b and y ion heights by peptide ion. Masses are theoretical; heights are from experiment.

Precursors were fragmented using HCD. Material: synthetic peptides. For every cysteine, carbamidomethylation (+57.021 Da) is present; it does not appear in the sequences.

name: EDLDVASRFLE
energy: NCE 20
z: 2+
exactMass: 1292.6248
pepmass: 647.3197
mz_array: [148.060,245.077,261.145,358.161,408.213,411.229,443.717,473.188,517.251,525.285,564.314,572.256,573.793,643.293,651.346,722.383,730.325,821.452,886.427,936.479,1033.495,1049.563,1146.579,1164.589]
intensity_array: [27,19,19,10,7,2,8,18,20,6,9,26,28,11,40,100,2,24,12,29,28,10,18,1]
ann: ["y(1)","b(2)","y(2)","b(3)","y(3)","y(7)^2","b(8)^2","b(4)","b(9)^2","y(9)^2","y(4)","b(5)","b(10)^2","b(6)","y(5)","y(6)","b(7)","y(7)","b(8)","y(8)","b(9)","y(9)","b(10)","y(10)"]

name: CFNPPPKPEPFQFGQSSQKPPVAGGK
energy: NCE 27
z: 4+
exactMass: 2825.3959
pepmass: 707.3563
mz_array: [147.113,204.134,261.156,308.106,313.187,332.193,377.235,422.149,484.780,519.202,528.296,528.314,534.253,587.309,592.325,620.836,625.367,656.313,662.674,694.370,713.308,720.342,737.723,753.462,758.399,770.074,802.425,822.387,831.934,840.440,880.460,889.462,894.104,944.981,968.552,993.508,1055.584,1067.498,1106.081,1154.608,1240.664,1387.733]
intensity_array: [1,1,2,36,2,2,1,33,1,2,3,3,1,5,1,4,14,2,5,10,1,1,5,3,6,33,100,1,2,33,12,2,3,1,2,11,1,1,4,3,1,1]
ann: ["y(1)","y(2)","y(3)","b(2)","y(7)^2","y(4)","y(8)^2","b(3)","y(10)^2","b(4)","y(11)^2","y(6)","b(9)^2","y(17)^3","y(12)^2","y(13)^2","y(7)","b(11)^2","y(19)^3","y(14)^2","b(6)","b(12)^2","y(21)^3","y(8)","y(15)^2","y(22)^3","y(23)^3","b(14)^2","y(16)^2","y(24)^3","y(17)^2","y(25)^3","b(25)^3","y(18)^2","y(10)","y(19)^2","y(11)","b(9)","y(21)^2","y(22)^2","y(13)","y(14)"]

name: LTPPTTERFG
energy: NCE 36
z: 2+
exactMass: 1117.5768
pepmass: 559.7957
mz_array: [215.139,223.108,355.677,379.209,404.203,452.730,508.251,609.299,710.347,807.400,904.452,1005.500]
intensity_array: [5,1,1,5,51,92,4,18,34,100,34,1]
ann: ["b(2)","y(2)","y(6)^2","y(3)","y(7)^2","y(8)^2","y(4)","y(5)","y(6)","y(7)","y(8)","y(9)"]

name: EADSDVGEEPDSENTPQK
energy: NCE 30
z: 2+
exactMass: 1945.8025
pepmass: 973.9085
mz_array: [147.113,201.087,275.171,316.114,372.224,403.146,473.272,508.238,518.173,587.315,617.241,674.263,716.357,918.416,932.348,1015.469,1144.512,1273.554,1330.576,1429.644,1544.671,1575.593,1631.703]
intensity_array: [2,6,3,15,56,3,15,3,27,10,15,6,4,4,6,100,30,12,73,13,5,2,2]
ann: ["y(1)","b(2)","y(2)","b(3)","y(3)","b(4)","y(4)","y(9)^2","b(5)","y(5)","b(6)","b(7)","y(6)","y(8)","b(9)","y(9)","y(10)","y(11)","y(12)","y(13)","y(14)","b(15)","y(15)"]

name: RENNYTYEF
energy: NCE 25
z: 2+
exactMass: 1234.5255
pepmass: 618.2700
mz_array: [166.086,286.151,295.129,339.154,389.678,400.194,458.192,471.209,514.237,535.731,559.240,677.300,722.303,778.348,941.411,1070.454]
intensity_array: [79,1,23,5,19,2,11,4,14,5,3,34,1,82,100,74]
ann: ["y(1)","b(2)","y(2)","b(5)^2","b(6)^2","b(3)","y(3)","b(7)^2","b(4)","b(8)^2","y(4)","b(5)","y(5)","b(6)","b(7)","b(8)"]

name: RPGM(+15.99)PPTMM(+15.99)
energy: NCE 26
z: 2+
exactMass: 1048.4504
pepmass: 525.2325
mz_array: [166.053,254.161,297.094,377.189,442.710,458.218,495.194,592.247,753.371,884.412]
intensity_array: [100,9,22,4,11,35,2,33,23,68]
ann: ["y(1)","b(2)","y(2)","b(7)^2","b(8)^2","b(4)","y(4)","y(5)","b(7)","b(8)"]

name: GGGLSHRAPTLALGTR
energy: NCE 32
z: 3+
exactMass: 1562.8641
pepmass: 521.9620
mz_array: [115.050,172.072,175.119,276.167,285.156,315.700,333.188,368.696,372.188,414.751,417.222,446.272,467.746,509.247,517.309,524.288,528.320,559.807,596.849,616.349,630.393,640.365,644.860,665.348,696.907,725.418,731.441,736.385,828.494,899.531,934.485]
intensity_array: [4,6,11,1,3,2,26,14,3,7,7,24,19,3,37,13,15,14,37,4,16,100,2,5,6,9,9,7,11,4,2]
ann: ["b(2)","b(3)","y(1)","y(2)","b(4)","y(6)^2","y(3)","b(8)^2","b(5)","y(8)^2","b(9)^2","y(4)","b(10)^2","b(6)","y(5)","b(11)^2","y(10)^2","b(12)^2","y(11)^2","b(13)^2","y(6)","y(12)^2","b(14)^2","b(7)","y(13)^2","y(14)^2","y(7)","b(8)","y(8)","y(9)","b(10)"]

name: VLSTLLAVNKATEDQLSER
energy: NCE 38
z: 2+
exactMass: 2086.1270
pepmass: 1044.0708
mz_array: [175.119,213.160,300.192,304.162,391.194,401.239,504.278,514.324,627.408,632.336,645.818,698.445,730.871,747.363,843.955,876.406,977.453,1048.491,1110.688,1176.585,1290.628,1389.697,1460.734,1573.818,1686.902]
intensity_array: [48,55,16,18,14,20,9,23,4,100,3,5,4,23,4,15,49,82,3,39,80,53,61,27,4]
ann: ["y(1)","b(2)","b(3)","y(2)","y(3)","b(4)","y(4)","b(5)","b(6)","y(5)","y(11)^2","b(7)","y(13)^2","y(6)","y(15)^2","y(7)","y(8)","y(9)","b(11)","y(10)","y(11)","y(12)","y(13)","y(14)","y(15)"]

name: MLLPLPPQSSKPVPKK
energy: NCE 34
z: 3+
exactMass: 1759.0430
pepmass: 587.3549
mz_array: [147.113,245.132,275.208,284.694,358.216,372.261,455.269,471.329,499.803,548.330,568.382,596.856,653.398,701.924,743.429,758.466,783.509,870.541,998.599,1095.652,1192.705,1305.789]
intensity_array: [4,28,1,1,4,11,1,1,1,11,3,100,2,5,1,2,1,2,1,6,7,1]
ann: ["y(1)","b(2)","y(2)","y(5)^2","b(3)","y(3)","b(4)","y(4)","y(9)^2","y(10)^2","y(5)","y(11)^2","y(12)^2","y(13)^2","b(14)^2","y(14)^2","y(7)","y(8)","y(9)","y(10)","y(11)","y(12)"]

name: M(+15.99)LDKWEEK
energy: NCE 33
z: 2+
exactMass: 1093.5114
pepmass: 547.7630
mz_array: [147.113,261.127,276.155,360.190,376.154,405.198,410.189,417.703,474.245,504.249,591.277,690.328,719.372,819.371,834.399,947.483,948.413]
intensity_array: [78,33,77,6,25,20,2,12,15,10,53,13,42,31,100,18,15]
ann: ["y(1)","b(2)","y(2)","y(5)^2","b(3)","y(3)","b(6)^2","y(6)^2","y(7)^2","b(4)","y(4)","b(5)","y(5)","b(6)","y(6)","y(7)","b(7)"]

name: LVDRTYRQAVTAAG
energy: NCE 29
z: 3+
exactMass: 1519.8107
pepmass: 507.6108
mz_array: [147.076,213.160,218.114,452.754,489.267,516.783,552.301,601.836,652.359,654.836,687.878,704.371,723.397]
intensity_array: [16,1,1,1,1,1,6,12,41,2,100,1,22]
ann: ["y(2)","b(2)","y(3)","b(7)^2","y(6)","b(8)^2","b(9)^2","b(10)^2","b(11)^2","y(12)^2","b(12)^2","y(13)^2","b(13)^2"]

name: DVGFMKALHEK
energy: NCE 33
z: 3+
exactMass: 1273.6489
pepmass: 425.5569
mz_array: [147.113,207.111,215.103,272.124,276.155,363.219,413.214,428.739,502.273,526.298,530.784,580.318,597.336,725.430,856.471]
intensity_array: [23,2,15,3,13,8,23,21,11,12,100,6,40,29,20]
ann: ["y(1)","y(3)^2","b(2)","b(3)","y(2)","y(6)^2","y(3)","y(7)^2","y(8)^2","y(4)","y(9)^2","y(10)^2","y(5)","y(6)","y(7)"]

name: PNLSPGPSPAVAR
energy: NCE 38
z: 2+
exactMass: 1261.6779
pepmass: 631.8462
mz_array: [175.119,212.103,246.156,325.187,345.224,349.203,377.714,412.219,416.262,426.240,469.756,509.272,513.314,600.346,697.399,754.421,851.473,938.505,1051.589,1165.632]
intensity_array: [9,75,2,26,1,3,1,10,1,7,1,1,9,2,11,13,100,27,10,4]
ann: ["y(1)","b(2)","y(2)","b(3)","y(3)","y(7)^2","y(8)^2","b(4)","y(4)","y(9)^2","y(10)^2","b(5)","y(5)","y(6)","y(7)","y(8)","y(9)","y(10)","y(11)","y(12)"]